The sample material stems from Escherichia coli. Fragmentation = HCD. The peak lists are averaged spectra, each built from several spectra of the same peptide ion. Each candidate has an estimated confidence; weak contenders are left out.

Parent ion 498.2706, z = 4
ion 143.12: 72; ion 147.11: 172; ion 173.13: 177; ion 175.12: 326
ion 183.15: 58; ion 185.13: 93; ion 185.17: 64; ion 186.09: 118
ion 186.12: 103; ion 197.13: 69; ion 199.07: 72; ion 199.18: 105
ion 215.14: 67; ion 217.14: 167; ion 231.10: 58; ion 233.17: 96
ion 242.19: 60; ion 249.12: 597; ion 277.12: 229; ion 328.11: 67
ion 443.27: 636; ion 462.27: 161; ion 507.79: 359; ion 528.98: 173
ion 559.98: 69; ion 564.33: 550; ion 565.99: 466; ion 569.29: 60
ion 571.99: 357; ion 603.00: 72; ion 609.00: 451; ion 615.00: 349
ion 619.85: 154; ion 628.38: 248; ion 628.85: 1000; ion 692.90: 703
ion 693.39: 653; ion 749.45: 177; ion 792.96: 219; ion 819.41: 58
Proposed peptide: FEESLKEIETRPGSIVR
Est. probability: 99%
Modified residues: none
Molecular formula: C87H144N24O29
Theoretical neutral mass: 1989.0531 Da
Cleavages seen: 11 of 16
Protein: Small ribosomal subunit protein bS1 (rpsA, P0AG67)
Residues: 9-25
Species: Escherichia coli
Order not shown by the fragments: T10-R11, P12-V16
Identified fragments: 175.12 y1+ | 231.10 int ET | 242.19 int LK | 249.12 a2+ | 277.12 b2+ | 443.27 y8++ | 462.27 y12+++ | 507.79 y9++ | 528.98 y14+++ | 564.33 y10++ | 571.99 y15+++ | 615.00 y16+++ | 619.85 y11-H2O++ | 628.38 y6+ | 628.85 y11++ | 692.90 y12++ | 693.39 y12++ isotope | 749.45 y13++ | 792.96 y14++